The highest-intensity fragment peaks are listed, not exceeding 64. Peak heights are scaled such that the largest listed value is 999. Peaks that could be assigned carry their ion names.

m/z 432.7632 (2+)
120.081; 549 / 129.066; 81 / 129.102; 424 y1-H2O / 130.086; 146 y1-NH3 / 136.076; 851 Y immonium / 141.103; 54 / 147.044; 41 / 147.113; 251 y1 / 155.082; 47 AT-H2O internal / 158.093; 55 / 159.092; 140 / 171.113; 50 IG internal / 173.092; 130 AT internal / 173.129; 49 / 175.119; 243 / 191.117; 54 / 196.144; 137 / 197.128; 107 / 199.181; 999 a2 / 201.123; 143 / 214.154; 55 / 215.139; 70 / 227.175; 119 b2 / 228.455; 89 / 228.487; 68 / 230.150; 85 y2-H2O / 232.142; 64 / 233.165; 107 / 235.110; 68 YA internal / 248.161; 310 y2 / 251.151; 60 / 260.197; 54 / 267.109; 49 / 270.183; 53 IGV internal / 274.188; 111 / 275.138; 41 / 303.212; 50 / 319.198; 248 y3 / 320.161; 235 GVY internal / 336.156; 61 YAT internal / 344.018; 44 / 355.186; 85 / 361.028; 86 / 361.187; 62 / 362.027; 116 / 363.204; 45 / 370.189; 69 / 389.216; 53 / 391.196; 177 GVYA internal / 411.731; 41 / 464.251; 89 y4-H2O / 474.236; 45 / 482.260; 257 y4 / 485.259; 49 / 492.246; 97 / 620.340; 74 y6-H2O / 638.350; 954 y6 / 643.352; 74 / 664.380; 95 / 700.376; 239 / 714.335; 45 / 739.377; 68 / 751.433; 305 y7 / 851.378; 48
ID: IIGVYATK
Confidence: 99%
Monoisotopic mass: 863.5117 Da
Precursor error: +0.2 ppm
Explained intensity: 61%
Bond coverage: 6 of 7
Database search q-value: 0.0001
Organism: Homo sapiens
Neutral mass: 863.512 Da
Order not fixed by the main ion series: G3-V4

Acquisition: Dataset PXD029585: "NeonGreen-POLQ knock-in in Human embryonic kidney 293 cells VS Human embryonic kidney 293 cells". The biological source of the sample is Homo sapiens. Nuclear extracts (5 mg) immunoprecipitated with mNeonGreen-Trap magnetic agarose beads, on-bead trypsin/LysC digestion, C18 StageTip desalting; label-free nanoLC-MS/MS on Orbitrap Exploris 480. Experimental condition: strain: HEK-293T; material: nuclear extract; extract: mNeonGreen-Trap immunoprecipitation. Enzyme used for proteolysis: trypsin. The peptide ions were fragmented by HCD; the mass spectrometer was Orbitrap Exploris 480.